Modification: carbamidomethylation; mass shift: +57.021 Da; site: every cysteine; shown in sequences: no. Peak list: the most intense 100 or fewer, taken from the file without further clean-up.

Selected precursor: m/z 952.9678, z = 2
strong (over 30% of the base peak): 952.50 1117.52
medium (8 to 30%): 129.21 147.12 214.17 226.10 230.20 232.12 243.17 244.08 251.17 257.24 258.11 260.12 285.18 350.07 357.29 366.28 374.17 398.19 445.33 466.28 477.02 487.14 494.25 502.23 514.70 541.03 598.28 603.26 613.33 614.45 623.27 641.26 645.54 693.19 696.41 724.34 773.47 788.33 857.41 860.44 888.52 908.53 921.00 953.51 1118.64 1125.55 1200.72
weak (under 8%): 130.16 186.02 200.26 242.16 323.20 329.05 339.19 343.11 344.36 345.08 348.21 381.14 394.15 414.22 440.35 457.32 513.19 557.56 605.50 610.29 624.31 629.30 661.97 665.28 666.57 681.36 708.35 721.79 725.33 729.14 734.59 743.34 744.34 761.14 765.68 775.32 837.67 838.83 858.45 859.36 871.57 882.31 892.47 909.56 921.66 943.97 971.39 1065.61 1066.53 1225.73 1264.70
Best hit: KDIHFM[Oxidation]PCSGLTGANIK, probability 50%; or KDIHFM[Oxidation]PCSGLTGANLK, probability 50%
The sequence fits with Ile and with Leu.
Neutral mass: 1903.921 Da
Identified fragments, taking the likeliest candidate: 147.12 y(1), 260.12 y(2), 374.17 y(3), 445.33 y(4), 502.23 y(5), 603.26 y(6), 773.47 y(8), 860.44 y(9), 1117.52 y(11), 1264.70 y(12), 244.08 b(2), 357.29 b(3), 494.25 b(4), 641.26 b(5), 788.33 b(6), 242.16 y(2)-H2O, 243.17 y(2)-NH3, 226.10 b(2)-H2O, 339.19 b(3)-H2O, 623.27 b(5)-H2O, 466.28 a(4), 613.33 a(5), 857.41 a(7), 943.97 parent-H2O++, 1118.64 y(11) 13C

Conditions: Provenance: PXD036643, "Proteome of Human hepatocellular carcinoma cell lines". The sample was prepared from Homo sapiens. Experimental condition: run type: fraction series; strain: HCCLM3; material: cultured cells; health: hepatocellular carcinoma; medium: DMEM with 10% fetal bovine serum; extract: whole-cell lysate tryptic peptides, high-pH reversed-phase fractionated; fraction: 6. Enzyme: trypsin. Measured on Q Exactive HF (HCD). Fragment tolerance: 0.5 m/z.